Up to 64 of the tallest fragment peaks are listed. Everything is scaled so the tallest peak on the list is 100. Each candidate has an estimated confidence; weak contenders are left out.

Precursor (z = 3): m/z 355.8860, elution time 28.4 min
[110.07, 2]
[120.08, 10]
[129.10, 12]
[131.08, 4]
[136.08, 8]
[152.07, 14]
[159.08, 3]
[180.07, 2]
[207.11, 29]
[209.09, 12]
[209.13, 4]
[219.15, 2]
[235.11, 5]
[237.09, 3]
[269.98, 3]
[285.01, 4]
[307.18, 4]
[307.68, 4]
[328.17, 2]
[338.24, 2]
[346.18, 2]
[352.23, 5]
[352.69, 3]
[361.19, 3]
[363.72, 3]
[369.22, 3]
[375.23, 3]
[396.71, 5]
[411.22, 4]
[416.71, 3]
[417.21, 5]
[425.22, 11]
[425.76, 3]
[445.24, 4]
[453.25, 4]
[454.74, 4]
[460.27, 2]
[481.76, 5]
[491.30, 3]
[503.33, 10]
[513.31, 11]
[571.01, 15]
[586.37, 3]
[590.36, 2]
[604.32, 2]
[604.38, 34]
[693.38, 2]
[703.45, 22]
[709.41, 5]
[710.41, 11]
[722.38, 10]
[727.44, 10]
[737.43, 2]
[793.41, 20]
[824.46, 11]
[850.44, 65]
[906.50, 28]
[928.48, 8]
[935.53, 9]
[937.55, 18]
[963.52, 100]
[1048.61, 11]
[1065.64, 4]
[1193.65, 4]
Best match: KSFVTKRSL 0.99
Modifications: none | Calculated mass: 1064.6342 Da | Explained intensity: 19% | Bond coverage: 6 of 8
Annotation:
- 604.38: y5
- 703.45: y6
- 937.55: y8
- 503.33: y4
- 120.08: immonium F
- 352.23: y6++
- 445.24: b4-NH3
- 1065.64: precursor
- 375.23: y3
- 586.37: y5-H2O
- 425.76: y7++
- 346.18: b3-NH3
- 460.27: y8-H2O++

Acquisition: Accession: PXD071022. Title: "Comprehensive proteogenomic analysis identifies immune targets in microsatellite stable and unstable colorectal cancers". The sample was sourced from Homo sapiens. Sample details: material: primary tumor tissue (colon); clinical group: colorectal adenocarcinoma; extract: HLA class I peptides (W6/32 immunoprecipitation). The experiment did not involve protease digestion of the sample. Acquired on Orbitrap Ascend.